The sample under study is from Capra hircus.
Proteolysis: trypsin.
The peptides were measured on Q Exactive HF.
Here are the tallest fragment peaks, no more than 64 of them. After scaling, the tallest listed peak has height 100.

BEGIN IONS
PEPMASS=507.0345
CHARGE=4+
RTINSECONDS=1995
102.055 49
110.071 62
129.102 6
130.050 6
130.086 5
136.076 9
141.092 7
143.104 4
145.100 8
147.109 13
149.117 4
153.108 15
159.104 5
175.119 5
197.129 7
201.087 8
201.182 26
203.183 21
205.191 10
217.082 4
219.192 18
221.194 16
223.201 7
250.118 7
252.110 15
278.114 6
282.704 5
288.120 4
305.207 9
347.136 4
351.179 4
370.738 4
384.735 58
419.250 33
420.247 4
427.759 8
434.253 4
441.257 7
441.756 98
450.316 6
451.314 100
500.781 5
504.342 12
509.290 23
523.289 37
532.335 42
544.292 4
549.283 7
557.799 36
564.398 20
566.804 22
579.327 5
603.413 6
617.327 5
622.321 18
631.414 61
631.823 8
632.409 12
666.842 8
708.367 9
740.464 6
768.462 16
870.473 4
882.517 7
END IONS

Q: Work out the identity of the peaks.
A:
* 451.314 = y1
* 441.756 = b5 2+
* 110.071 = imm(H)
* 384.735 = b4 2+
* 102.055 = imm(E)
* 532.335 = b2
* 523.289 = b6 2+
* 557.799 = b7-H2O 2+
* 419.250 = b1
* 566.804 = b7 2+
* 564.398 = y2
* 622.321 = b8-H2O 2+
* 768.462 = b4
* 252.110 = internal-HN
* 504.342 = a2
* 136.076 = imm(Y)
* 201.087 = internal-EA
* 666.842 = b9 2+
* 250.118 = internal-NY-CO
* 882.517 = b5
* 603.413 = a3
* 278.114 = internal-NY
* 740.464 = a4
* 282.704 = y2 2+
* 217.082 = internal-SE
* 351.179 = internal-VHN
* 288.120 = internal-SEA

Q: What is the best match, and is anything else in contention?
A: [iTRAQ8plex]-NIVHNYSEAEIK[iTRAQ8plex]
Confidence: near certain, 99%
Also possible: none

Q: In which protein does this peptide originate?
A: Epsin 3 (EPN3, A0A452FS77), residues 12 to 23 (shared; other genes: 4).

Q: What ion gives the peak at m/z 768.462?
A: m/z 768.462 = b4; the first 4 residues (NIVH), charge 1+.